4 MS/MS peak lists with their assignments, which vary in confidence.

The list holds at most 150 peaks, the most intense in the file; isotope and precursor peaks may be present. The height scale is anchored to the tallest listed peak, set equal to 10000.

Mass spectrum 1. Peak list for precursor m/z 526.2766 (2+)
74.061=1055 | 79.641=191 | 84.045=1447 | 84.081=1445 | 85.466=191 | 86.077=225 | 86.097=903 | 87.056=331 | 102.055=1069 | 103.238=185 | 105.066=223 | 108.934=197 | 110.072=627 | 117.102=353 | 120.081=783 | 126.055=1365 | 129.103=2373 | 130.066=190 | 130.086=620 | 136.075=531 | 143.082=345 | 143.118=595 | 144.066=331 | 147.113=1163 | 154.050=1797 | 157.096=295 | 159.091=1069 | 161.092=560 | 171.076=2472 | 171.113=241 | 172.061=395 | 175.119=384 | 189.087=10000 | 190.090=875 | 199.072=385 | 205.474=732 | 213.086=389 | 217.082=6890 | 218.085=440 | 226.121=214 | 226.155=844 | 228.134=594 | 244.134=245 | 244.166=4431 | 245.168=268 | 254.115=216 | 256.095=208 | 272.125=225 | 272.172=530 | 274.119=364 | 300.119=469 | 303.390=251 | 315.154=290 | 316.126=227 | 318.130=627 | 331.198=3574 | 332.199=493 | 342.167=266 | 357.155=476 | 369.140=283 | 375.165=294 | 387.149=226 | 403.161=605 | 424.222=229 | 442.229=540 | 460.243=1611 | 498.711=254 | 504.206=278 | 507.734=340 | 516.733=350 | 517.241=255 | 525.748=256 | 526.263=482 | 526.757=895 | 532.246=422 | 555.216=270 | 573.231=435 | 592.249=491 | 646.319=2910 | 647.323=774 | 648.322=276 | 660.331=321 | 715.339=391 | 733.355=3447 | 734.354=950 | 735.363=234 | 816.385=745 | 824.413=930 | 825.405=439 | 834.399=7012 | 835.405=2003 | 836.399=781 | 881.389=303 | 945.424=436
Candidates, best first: unassigned

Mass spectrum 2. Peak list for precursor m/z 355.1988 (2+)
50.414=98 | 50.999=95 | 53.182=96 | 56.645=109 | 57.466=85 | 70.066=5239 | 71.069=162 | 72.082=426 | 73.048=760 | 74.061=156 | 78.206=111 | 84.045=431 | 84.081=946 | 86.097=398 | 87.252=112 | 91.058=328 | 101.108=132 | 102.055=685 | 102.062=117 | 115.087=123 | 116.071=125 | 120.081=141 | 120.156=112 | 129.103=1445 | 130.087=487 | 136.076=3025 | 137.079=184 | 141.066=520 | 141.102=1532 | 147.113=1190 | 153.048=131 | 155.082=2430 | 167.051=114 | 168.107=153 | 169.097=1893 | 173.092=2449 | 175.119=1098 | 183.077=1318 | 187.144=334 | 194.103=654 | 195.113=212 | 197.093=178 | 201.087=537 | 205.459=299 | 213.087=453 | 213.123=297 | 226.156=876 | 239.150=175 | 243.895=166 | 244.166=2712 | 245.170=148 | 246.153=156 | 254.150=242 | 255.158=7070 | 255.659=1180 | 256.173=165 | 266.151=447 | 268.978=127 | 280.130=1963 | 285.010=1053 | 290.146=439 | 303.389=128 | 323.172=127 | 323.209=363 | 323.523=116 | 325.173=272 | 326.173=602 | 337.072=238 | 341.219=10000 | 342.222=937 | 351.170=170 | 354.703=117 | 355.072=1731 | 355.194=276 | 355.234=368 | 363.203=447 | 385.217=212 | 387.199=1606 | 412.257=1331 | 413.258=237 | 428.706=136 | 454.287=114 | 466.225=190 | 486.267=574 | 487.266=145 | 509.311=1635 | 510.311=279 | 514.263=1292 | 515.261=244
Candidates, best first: {"EAPAPPK": "leaning, 80%"}
Assigned peaks: 70.066 imm(P), 71.069 imm(P) isotope, 84.045 imm(E-H2O), 84.081 imm(K-NH3), 101.108 imm(K), 102.055 a1, 129.103 y1-H2O, 130.087 y1-NH3, 141.102 internal AP-CO, 147.113 y1, 169.097 internal AP, 173.092 a2, 183.077 b2-H2O, 195.113 internal PP, 201.087 b2, 226.156 y2-H2O, 244.166 y2, 245.170 y2 isotope, 255.158 y5++, 255.659 y5++ isotope, 266.151 internal PAP, 280.130 b3-H2O, 323.209 y3-H2O, 341.219 y3, 342.222 y3 isotope, 351.170 b4-H2O, 363.203 internal PAPP, 412.257 y4, 413.258 y4 isotope, 466.225 b5, 509.311 y5, 510.311 y5 isotope

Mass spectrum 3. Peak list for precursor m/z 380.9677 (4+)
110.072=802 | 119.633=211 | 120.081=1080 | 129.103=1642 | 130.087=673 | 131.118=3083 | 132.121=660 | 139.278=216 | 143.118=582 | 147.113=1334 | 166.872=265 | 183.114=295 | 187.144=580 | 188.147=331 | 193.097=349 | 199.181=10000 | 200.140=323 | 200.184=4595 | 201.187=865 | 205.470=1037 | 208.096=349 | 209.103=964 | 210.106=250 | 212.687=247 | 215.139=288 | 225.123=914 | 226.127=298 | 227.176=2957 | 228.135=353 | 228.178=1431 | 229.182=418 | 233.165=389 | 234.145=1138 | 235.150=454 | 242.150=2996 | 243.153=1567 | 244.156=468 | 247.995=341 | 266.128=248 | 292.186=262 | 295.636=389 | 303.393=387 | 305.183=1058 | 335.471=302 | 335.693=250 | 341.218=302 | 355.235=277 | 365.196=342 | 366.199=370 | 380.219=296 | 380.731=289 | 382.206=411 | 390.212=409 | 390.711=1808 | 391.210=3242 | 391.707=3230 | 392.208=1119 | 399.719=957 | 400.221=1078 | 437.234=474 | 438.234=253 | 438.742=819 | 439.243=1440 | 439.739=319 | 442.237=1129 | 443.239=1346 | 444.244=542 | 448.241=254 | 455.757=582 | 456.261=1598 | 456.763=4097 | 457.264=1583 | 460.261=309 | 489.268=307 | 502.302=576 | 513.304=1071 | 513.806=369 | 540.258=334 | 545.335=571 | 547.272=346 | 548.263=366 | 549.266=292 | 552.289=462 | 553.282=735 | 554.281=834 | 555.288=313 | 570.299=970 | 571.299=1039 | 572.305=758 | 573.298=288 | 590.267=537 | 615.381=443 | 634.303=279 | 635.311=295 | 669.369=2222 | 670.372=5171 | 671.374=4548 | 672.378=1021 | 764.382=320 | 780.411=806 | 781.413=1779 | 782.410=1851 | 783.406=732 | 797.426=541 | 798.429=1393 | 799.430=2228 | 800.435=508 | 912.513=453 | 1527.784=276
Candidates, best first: none found

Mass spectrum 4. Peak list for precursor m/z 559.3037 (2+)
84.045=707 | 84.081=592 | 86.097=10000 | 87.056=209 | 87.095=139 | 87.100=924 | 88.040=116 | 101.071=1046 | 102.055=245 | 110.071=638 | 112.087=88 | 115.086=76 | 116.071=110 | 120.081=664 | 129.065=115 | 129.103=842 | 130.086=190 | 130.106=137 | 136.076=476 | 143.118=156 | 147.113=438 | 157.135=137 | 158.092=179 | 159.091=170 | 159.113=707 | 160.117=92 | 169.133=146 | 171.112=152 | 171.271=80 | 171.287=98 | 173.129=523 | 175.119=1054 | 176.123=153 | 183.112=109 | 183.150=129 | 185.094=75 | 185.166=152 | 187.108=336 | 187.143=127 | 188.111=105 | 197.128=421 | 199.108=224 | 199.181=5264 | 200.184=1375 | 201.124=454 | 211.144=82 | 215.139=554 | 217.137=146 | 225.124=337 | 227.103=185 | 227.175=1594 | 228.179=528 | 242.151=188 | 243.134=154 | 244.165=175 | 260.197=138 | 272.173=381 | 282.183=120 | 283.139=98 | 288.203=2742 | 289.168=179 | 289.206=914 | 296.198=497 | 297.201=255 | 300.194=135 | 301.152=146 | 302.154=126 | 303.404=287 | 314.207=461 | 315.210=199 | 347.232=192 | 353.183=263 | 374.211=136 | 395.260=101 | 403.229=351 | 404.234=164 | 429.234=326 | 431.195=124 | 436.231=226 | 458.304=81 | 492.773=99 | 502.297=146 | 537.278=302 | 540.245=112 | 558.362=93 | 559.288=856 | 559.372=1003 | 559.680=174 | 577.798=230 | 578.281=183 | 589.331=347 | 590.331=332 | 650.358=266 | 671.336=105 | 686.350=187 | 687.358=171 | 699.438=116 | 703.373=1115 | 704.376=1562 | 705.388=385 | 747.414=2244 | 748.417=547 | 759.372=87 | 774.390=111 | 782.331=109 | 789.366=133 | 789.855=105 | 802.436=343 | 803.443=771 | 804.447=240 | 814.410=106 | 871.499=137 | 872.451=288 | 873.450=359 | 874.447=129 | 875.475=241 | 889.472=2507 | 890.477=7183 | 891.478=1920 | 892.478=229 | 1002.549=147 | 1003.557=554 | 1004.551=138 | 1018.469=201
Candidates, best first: {"ELQPLTFNR": "fairly confident, 85%"}
Assigned peaks: 84.045 imm(E-H2O), 86.097 imm(L/I), 87.056 imm(N), 87.100 imm(L/I) isotope, 101.071 imm(Q), 102.055 a1, 112.087 imm(R-NH3), 120.081 imm(F), 158.092 y1-NH3, 175.119 y1, 176.123 y1 isotope, 215.139 a2, 225.124 b2-H2O, 243.134 b2, 353.183 b3-H2O, 374.211 y6++, 429.234 y7-H2O++, 436.231 y3, 537.278 y4, 650.358 y5, 747.414 y6, 748.417 y6 isotope, 875.475 y7

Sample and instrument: The sample was obtained from Homo sapiens. Sample details: material: anti-Flag immunoprecipitate from whole-cell lysate; extract: Flag affinity pull-down, SDS-PAGE gel bands. The proteins underwent trypsin digestion. Instrument: Q Exactive HF, HCD.